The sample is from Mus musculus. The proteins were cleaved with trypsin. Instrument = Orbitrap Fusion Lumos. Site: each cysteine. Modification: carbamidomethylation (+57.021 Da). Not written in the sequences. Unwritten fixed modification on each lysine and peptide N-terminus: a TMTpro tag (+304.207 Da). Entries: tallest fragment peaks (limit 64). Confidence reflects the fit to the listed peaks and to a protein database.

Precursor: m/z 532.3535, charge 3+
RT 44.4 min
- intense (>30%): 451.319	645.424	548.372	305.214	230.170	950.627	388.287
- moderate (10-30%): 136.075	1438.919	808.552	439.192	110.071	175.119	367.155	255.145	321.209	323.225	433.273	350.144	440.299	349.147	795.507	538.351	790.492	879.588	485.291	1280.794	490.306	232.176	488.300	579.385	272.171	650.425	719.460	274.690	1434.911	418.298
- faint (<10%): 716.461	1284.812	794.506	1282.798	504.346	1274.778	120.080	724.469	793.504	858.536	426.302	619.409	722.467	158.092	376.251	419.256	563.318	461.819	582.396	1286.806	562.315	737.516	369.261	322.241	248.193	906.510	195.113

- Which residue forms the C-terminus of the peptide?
  Lysine, i.e. K.

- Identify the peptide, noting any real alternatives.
  KAAAPPK, near certain

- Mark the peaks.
  451.319 = y1 | 645.424 = y3 | 548.372 = y2 | 305.214 = intact tag | 950.627 = b4 | 808.552 = b2 | 440.299 = b3^2+ | 879.588 = b3 | 274.690 = y2^2+ | 716.461 = y4 | 858.536 = y6 | 737.516 = b1 | 369.261 = b1^2+

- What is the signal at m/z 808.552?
  The annotation at m/z 808.552 is b2, which stands for the first 2 residues (KA), charge 1+.

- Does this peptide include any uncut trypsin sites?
  Total missed: 1 (after K1).

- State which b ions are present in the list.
  b1, b2, b3 and b4.

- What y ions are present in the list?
  y1, y2, y3, y4 and y6.